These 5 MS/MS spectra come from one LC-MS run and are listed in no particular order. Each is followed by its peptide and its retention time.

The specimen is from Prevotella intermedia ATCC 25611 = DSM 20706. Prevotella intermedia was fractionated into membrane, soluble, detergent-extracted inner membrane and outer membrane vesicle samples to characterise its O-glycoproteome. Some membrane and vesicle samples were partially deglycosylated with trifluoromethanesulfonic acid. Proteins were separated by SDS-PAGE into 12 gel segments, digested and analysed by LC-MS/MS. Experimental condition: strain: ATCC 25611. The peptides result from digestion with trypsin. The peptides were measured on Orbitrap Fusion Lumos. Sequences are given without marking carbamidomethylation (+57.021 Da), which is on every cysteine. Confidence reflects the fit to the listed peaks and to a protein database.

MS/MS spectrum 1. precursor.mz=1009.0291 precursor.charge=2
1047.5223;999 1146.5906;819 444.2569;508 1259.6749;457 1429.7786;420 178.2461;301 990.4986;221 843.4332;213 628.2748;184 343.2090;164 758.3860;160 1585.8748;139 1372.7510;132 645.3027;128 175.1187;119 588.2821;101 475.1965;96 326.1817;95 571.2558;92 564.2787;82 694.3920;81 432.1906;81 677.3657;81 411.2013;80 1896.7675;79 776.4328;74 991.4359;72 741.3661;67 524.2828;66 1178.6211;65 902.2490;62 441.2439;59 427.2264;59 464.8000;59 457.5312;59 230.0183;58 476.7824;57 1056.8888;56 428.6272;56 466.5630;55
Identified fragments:
175.1187	y1
343.2090	y3
444.2569	y4
843.4332	y8
990.4986	y9
1047.5223	y10
1146.5906	y11
1259.6749	y12
1372.7510	y13
1429.7786	y14
1585.8748	y15
432.1906	b4
588.2821	b5
645.3027	b6
758.3860	b7
326.1817	y3-NH3
427.2264	y4-NH3
524.2828	b5-CH4SO
571.2558	b5-NH3
628.2748	b6-NH3
694.3920	b7-CH4SO
741.3661	b7-NH3
441.2439	int. NK[+27.9949]GL
475.1965	int. GM[+15.9949]NK[+27.9949]
Possible identities:
#1 IGM[+15.9949]NK[+27.9949]GLIVGFGNLDTPAR (0.90)
Retention time: 46.6 min

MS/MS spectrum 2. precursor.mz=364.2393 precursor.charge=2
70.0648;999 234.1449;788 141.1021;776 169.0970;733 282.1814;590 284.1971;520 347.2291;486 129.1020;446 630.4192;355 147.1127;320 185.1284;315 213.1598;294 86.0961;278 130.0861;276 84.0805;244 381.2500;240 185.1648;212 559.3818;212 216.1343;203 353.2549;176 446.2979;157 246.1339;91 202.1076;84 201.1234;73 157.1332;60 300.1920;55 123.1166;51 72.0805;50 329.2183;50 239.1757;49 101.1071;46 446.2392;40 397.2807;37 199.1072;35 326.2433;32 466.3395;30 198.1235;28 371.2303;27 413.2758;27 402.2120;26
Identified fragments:
147.1127	y1
234.1449	y2
347.2291	y3
446.2979	y4
559.3818	y5
630.4192	y6
169.0970	b2
282.1814	b3
381.2500	b4
129.1020	y1-H2O
130.0861	y1-NH3
216.1343	y2-H2O
329.2183	y3-H2O
141.1021	a2
353.2549	a4
157.1332	int. AL-CO
185.1284	int. AL
185.1648	int. LV-CO
201.1234	int. IS
213.1598	int. LV
284.1971	int. ALV
300.1920	int. VIS
326.2433	int. LVI
397.2807	int. ALVI
413.2758	int. LVIS
70.0648	Imm-P
72.0805	Imm-V
84.0805	Imm-K-NH3
86.0961	Imm-L/I
101.1071	Imm-K
Possible identities:
#1 PALVISK (0.99)
Retention time: 25.4 min

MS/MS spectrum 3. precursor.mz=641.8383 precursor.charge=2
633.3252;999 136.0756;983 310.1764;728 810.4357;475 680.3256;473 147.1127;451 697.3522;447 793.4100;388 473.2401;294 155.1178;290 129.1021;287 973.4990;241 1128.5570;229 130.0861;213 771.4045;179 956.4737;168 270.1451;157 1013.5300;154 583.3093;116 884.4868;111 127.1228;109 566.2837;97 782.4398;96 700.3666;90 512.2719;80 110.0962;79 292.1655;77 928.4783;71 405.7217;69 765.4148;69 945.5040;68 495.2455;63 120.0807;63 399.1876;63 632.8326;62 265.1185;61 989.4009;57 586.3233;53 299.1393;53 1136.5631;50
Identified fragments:
147.1127	y1
310.1764	y2
473.2401	y3
586.3233	y4
700.3666	y5
771.4045	y6
884.4868	y7
1013.5300	y8
1128.5570	y9
155.1178	b1
270.1451	b2
399.1876	b3
512.2719	b4
583.3093	b5
697.3522	b6
810.4357	b7
405.7217	b7++
973.4990	b8
1136.5631	b9
129.1021	y1-H2O
130.0861	y1-NH3
292.1655	y2-H2O
495.2455	b4-NH3
566.2837	b5-NH3
680.3256	b6-NH3
793.4100	b7-NH3
956.4737	b8-NH3
127.1228	a1
782.4398	a7
945.5040	a8
632.8326	p-H2O++
633.3252	p-NH3++
136.0756	Imm-Y
Possible identities:
#1 [+26.0157]-KDELANIYYK (0.90)
Retention time: 32.8 min

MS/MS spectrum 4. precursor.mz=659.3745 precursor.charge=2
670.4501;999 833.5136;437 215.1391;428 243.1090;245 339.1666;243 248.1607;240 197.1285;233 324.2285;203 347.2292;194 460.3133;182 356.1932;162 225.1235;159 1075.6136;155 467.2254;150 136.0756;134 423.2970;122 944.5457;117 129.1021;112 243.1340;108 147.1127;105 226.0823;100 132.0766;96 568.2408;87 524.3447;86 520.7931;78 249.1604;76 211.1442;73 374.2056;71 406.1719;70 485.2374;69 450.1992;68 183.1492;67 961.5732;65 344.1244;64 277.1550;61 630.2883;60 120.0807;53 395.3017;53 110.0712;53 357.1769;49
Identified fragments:
147.1127	y1
248.1607	y2
347.2292	y3
460.3133	y4
670.4501	y6
833.5136	y7
961.5732	y8
1075.6136	y9
243.1340	b2
357.1769	b3
485.2374	b4
129.1021	y1-H2O
944.5457	y8-NH3
225.1235	b2-H2O
339.1666	b3-H2O
467.2254	b4-H2O
630.2883	b5-H2O
215.1391	a2
183.1492	int. PI-CO
211.1442	int. PI
243.1090	int. NQ
324.2285	int. PIL
356.1932	int. LNQ
374.2056	int. YPI
406.1719	int. NQY
423.2970	int. PILV
524.3447	int. PILVT
136.0756	Imm-Y
Possible identities:
#1 ELNQYPILVTK (0.99)
Retention time: 38.2 min

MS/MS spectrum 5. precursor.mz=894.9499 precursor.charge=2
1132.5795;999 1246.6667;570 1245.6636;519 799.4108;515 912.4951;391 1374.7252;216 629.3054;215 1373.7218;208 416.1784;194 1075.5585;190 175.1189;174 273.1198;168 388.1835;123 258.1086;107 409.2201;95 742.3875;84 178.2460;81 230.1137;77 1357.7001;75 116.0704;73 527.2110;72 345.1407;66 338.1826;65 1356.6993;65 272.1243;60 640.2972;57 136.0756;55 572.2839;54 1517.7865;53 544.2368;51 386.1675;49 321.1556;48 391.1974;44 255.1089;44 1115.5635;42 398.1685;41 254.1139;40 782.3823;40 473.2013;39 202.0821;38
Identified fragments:
175.1189	y1
338.1826	y2
409.2201	y3
572.2839	y4
629.3054	y5
742.3875	y6
799.4108	y7
912.4951	y8
1075.5585	y9
1132.5795	y10
1245.6636	y11
1373.7218	y12
273.1198	b3
416.1784	b4
544.2368	b5
321.1556	y2-NH3
782.3823	y7-NH3
1115.5635	y10-NH3
1356.6993	y12-NH3
255.1089	b3-H2O
398.1685	b4-H2O
527.2110	b5-NH3
640.2972	b6-NH3
388.1835	a4
202.0821	int. SN
230.1137	int. NE[+14.0157]-CO
254.1139	int. E[+14.0157]Q-H2O
258.1086	int. NE[+14.0157]
272.1243	int. E[+14.0157]Q
345.1407	int. SNE[+14.0157]
386.1675	int. NE[+14.0157]Q
391.1974	int. GYLG
473.2013	int. SNE[+14.0157]Q
136.0756	Imm-Y
1246.6667	y11 isotope
1357.7001	y12-NH3 isotope
1374.7252	y12 isotope
Possible identities:
#1 ASNE[+14.0157]QLGYLGLGYAYR (0.90)
Retention time: 44.9 min